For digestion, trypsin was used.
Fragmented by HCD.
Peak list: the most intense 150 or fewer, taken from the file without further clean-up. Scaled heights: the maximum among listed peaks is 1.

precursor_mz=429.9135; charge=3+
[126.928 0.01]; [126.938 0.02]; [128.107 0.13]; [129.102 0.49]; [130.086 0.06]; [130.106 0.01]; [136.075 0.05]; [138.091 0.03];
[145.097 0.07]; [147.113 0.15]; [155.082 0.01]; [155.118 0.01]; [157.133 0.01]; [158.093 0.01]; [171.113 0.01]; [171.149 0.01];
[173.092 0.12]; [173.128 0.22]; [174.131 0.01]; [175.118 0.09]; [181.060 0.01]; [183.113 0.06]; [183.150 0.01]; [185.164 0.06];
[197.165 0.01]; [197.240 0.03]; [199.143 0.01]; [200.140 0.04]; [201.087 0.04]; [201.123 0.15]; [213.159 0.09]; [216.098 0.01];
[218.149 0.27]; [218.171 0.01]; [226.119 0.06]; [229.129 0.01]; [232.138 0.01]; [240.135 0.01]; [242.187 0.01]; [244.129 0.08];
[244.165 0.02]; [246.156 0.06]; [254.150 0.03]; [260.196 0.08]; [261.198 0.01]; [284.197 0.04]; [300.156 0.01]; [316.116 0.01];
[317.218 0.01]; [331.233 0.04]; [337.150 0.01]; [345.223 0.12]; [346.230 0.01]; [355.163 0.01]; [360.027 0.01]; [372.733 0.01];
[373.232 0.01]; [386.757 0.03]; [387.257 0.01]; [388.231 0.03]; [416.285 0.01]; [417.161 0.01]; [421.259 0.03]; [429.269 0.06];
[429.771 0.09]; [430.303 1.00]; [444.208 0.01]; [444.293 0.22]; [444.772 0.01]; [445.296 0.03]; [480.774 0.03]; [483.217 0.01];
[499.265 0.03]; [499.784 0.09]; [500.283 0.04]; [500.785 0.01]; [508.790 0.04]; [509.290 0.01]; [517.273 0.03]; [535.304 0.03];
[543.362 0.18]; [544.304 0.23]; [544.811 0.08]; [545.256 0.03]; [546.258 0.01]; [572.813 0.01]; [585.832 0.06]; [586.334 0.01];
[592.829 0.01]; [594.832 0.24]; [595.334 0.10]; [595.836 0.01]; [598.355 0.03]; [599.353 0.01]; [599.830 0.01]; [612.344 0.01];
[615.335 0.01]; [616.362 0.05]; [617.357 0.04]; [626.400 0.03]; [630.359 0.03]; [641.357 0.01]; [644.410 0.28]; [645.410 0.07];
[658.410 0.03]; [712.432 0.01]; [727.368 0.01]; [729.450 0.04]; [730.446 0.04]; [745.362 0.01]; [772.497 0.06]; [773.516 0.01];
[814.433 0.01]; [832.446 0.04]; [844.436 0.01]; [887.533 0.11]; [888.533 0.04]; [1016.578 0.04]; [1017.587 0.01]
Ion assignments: 175.118 y1+, 246.156 y2+, 345.223 y3+, 444.293 y4+, 543.362 y5+, 644.410 y6+, 772.497 y7+, 386.757 y7++, 887.533 y8+, 1016.578 y9+, 508.790 y9++, 544.304 y10++, 594.832 y11++, 201.123 b2+, 745.362 b7+, 844.436 b8+, 158.093 y1-NH3+, 229.129 y2-NH3+, 626.400 y6-H2O+, 499.784 y9-H2O++, 535.304 y10-H2O++, 585.832 y11-H2O++, 183.113 b2-H2O+, 254.150 b3-H2O+, 727.368 b7-H2O+, 173.128 a2+, 244.165 a3+, 145.097 internal TA-CO, 155.082 internal TA-H2O, 171.113 internal VA, 171.149 internal VV-CO, 173.092 internal TA, 199.143 internal VV, 201.087 internal AE, 244.129 internal DK, 316.116 internal AED, 417.161 internal TAED, 444.208 internal AEDK, 174.131 a2+ iso1, 346.230 y3+ iso1, 387.257 y7++ iso1, 445.296 y4+ iso1, 500.283 y9-H2O++ iso1, 500.785 y9-H2O++ iso2, 509.290 y9++ iso1, 586.334 y11-H2O++ iso1, 595.334 y11++ iso1, 595.836 y11++ iso2, 645.410 y6+ iso1, 888.533 y8+ iso1, 1017.587 y9+ iso1
Sequence: VTAEDKTVVVAR
Probability: 0.99
PTMs: none; Elemental formula: C55H98N16O19; Calculated monoisotopic mass: 1286.7194 Da; Mass error: -0.6 ppm; Share of listed intensity explained: 47%; Cleavages seen: 11 of 11; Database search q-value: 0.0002; Observed mass: 1286.719 Da